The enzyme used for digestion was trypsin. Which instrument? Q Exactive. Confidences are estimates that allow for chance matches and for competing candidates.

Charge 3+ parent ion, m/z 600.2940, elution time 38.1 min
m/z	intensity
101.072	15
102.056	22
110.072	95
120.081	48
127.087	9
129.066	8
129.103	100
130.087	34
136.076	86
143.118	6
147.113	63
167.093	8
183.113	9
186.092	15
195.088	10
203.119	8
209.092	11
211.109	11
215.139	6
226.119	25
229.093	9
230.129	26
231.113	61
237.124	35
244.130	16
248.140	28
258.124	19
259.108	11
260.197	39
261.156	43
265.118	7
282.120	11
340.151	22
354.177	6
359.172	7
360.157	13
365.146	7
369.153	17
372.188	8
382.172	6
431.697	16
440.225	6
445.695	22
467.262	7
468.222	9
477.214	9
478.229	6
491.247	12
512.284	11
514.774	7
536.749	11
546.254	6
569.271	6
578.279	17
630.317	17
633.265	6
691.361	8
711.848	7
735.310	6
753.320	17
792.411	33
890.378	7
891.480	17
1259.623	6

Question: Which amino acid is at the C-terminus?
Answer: It is lysine (K).

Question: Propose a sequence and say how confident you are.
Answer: QFTYSSGHVTLSTENK
Match confidence: very strong, 99%

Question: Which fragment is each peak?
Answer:
101.07 → a1
102.06 → imm(E)
110.07 → imm(H)
120.08 → imm(F)
129.10 → y1-H2O
130.09 → y1-NH3
136.08 → imm(Y)
147.11 → y1
167.09 → internal GH-CO
195.09 → internal GH
215.14 → internal TL
237.12 → y4-H2O++
244.13 → y2-NH3
248.14 → a2
258.12 → b2-H2O
259.11 → b2-NH3
261.16 → y2
265.12 → internal TY
282.12 → internal SGH
359.17 → b3-H2O
360.16 → b3-NH3
369.15 → internal SSGH
372.19 → y3-H2O
445.70 → b8-H2O++
491.25 → y4
514.77 → y9++
578.28 → y5
630.32 → y12++
691.36 → y6
711.85 → y13++
753.32 → b7-H2O
792.41 → y7
890.38 → b8-H2O
891.48 → y8
1259.62 → y12

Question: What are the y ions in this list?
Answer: y1, y2, y4, y5, y6, y7, y8, y9, y12 and y13.

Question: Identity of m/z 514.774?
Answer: Ion: y9++. m/z: 514.774. Corresponds to the last 9 residues (HVTLSTENK), charge 2+.

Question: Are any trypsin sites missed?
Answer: No site was missed.

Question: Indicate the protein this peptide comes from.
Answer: Complement C5 (C5, A0A9L0RMF3), residues 63 to 78.